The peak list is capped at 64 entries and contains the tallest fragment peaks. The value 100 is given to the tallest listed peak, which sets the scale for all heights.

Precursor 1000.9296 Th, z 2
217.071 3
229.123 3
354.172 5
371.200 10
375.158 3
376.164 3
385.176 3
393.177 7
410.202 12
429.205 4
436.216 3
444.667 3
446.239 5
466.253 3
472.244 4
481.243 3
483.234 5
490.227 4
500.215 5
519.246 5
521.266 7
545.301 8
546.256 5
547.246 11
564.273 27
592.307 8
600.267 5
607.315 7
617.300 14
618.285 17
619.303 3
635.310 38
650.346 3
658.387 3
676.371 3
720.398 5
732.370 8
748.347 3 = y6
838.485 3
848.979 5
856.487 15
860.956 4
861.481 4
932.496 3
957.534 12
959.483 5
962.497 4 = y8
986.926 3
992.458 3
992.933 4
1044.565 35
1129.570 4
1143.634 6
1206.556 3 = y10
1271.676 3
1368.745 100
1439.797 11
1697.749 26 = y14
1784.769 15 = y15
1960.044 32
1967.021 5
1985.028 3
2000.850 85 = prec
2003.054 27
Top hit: SESPFSC(+57.02)DELTESDNKR (55%)

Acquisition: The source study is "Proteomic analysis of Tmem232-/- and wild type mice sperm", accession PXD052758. The sample under study is from Mus musculus. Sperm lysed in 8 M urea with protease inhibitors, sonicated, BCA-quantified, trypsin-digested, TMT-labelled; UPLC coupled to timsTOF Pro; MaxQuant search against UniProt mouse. Conditions of this sample: material: sperm from caudal epididymis; time: 8 weeks old; multiplexed genotypes: Tmem232 knockout and wild type. Digestion protease: trypsin. Analysis was carried out on timsTOF Pro. These are deconvoluted peaks, so an ion of higher charge, the precursor included, can appear at its 1+ m/z.